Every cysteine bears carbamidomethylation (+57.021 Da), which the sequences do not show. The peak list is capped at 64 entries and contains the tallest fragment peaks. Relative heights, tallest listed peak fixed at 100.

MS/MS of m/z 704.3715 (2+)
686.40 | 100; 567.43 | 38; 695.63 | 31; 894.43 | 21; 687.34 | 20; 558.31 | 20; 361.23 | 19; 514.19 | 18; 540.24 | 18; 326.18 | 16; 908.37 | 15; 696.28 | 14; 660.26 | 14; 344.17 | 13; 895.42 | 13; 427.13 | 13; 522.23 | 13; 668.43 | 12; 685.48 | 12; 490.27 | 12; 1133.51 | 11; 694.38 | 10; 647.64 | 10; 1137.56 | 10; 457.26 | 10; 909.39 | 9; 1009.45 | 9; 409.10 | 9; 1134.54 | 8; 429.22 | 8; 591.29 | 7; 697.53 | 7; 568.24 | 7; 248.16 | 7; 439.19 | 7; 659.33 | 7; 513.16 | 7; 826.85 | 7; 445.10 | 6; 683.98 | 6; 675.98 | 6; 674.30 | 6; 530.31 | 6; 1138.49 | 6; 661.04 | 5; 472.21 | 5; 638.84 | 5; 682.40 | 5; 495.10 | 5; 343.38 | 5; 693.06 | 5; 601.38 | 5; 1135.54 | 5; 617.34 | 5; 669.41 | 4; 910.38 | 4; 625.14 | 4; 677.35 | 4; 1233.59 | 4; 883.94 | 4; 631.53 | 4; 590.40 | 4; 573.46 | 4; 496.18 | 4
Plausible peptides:
1. NRKDAEATYLAR, confident, 99%
PTMs: none
Share of listed intensity explained: 29%
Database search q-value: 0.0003
Source protein: Keratin, type I cytoskeletal 19 (Krt19, P19001)
Protein positions: 266-277
Organism: Mus musculus
Measured neutral mass: 1406.728 Da
Residues whose order the peaks leave open: A5-E6, A7-T8, Y9-A11
What each peak is:
514.19 b4
522.23 y4
567.43 b5-H2O
647.64 y11(2+)
677.35 y6-NH3
694.38 y6
695.63 prec-H2O(2+)
696.28 b6-H2O
894.43 y8
895.42 y8+i
1009.45 y9
1137.56 y10
1138.49 y10+i
1233.59 b11

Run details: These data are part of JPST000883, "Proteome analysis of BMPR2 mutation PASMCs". The origin of the sample is Mus musculus. Sample conditions: material: pulmonary artery smooth muscle cells; genotype: BMPR2 mutant, PERK conditional knockout; treatment: hypoxia. Enzymatic digestion was performed using trypsin. The data come from Orbitrap Fusion ETD. The fragment scans are low resolution (about ±0.5 m/z).